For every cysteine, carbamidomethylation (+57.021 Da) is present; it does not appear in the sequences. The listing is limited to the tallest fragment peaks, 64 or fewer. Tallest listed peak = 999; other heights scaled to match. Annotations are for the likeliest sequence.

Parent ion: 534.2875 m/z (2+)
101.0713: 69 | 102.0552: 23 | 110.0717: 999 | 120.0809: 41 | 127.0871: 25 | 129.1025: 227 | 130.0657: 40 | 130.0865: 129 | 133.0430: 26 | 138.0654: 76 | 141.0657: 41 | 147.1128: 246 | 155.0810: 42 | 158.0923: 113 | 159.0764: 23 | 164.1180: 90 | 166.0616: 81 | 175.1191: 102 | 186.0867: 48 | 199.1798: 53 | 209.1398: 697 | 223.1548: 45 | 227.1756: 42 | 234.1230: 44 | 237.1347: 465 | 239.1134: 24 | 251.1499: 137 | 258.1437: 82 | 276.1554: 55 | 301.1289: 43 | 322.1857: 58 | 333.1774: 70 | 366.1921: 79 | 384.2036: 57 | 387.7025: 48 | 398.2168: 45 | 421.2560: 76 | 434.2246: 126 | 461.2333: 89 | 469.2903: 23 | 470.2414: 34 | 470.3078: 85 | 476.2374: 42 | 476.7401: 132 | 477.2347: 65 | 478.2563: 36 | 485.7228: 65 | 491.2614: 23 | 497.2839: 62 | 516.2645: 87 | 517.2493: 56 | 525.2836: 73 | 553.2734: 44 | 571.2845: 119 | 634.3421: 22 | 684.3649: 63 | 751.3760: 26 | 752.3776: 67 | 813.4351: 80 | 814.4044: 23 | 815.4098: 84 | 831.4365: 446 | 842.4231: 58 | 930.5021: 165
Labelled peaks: immonium E at 102.0552, immonium H at 110.0717, immonium F at 120.0809, y1-H2O at 129.1025, y1-NH3 at 130.0865, int TG-H2O at 141.0657, y1 at 147.1128, int TG at 159.0764, a2 at 209.1398, int IH-CO at 223.1548, b2 at 237.1347, int HT at 239.1134, int IH at 251.1499, y2-H2O at 258.1437, y2 at 276.1554, y3 at 333.1774, b3-H2O at 366.1921, b3 at 384.2036, b7-H2O(2+) at 387.7025, int FIH at 398.2168, y4 at 434.2246, b8(2+) at 461.2333, a4 at 469.2903, b4 at 497.2839, precursor-H2O(2+) at 525.2836, y5-H2O at 553.2734, y5 at 571.2845, b5 at 634.3421, y6 at 684.3649, y7-NH3 at 814.4044, y7 at 831.4365, y8 at 930.5021
Putative IDs:
- HVFIHTGEK | very strong
Mods: none
Error: +4.2 ppm
Share of listed intensity explained: 71%
Cleavages seen: 8 of 8
Observed mass: 1066.560 Da

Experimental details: Sample organism: Homo sapiens. Sample details: material: cell line; strain: TOV112DR. Digest: trypsin. MS2 fragmentation method: HCD.